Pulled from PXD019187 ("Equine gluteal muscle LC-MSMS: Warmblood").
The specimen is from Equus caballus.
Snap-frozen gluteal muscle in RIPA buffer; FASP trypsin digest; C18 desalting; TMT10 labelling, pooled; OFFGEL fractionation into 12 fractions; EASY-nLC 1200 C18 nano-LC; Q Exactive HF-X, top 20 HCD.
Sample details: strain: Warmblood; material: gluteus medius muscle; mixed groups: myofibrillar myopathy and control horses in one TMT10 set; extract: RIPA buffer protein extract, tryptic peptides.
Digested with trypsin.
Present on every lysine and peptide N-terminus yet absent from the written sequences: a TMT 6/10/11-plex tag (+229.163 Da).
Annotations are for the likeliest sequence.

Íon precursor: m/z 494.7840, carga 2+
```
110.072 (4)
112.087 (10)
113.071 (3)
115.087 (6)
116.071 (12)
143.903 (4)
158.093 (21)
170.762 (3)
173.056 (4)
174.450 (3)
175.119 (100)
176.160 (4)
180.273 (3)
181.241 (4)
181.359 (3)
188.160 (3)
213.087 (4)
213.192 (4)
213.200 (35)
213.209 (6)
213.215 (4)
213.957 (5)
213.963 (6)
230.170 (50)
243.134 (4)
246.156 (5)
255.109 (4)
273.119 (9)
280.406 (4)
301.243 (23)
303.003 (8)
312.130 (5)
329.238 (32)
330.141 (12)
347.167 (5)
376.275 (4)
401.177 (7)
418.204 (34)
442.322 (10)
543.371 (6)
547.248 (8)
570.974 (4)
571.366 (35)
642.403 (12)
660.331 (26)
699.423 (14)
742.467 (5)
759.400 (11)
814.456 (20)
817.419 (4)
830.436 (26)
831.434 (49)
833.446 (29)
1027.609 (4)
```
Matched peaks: 175.119 is y1 | 230.170 is tag ion | 571.366 is b3 | 418.204 is y4 | 329.238 is b1 | 660.331 is y6 | 301.243 is a1 | 158.093 is y1-NH3 | 814.456 is b6 | 699.423 is b5 | 330.141 is y3-NH3 | 642.403 is b4 | 112.087 is imm R-NH3 | 442.322 is b2 | 273.119 is y2-NH3 | 547.248 is y5 | 401.177 is y4-NH3 | 543.371 is a3 | 347.167 is y3 | 243.134 is internal LE | 173.056 is internal GD
Leading candidate: VLEAGDR
Posterior probability: 99%
PTMs: only the fixed ones
Formula: C39[13C]4H74N11[15N]O14
Intensity explained: 61%
Species: Equus caballus
Order not fixed by the main ion series: none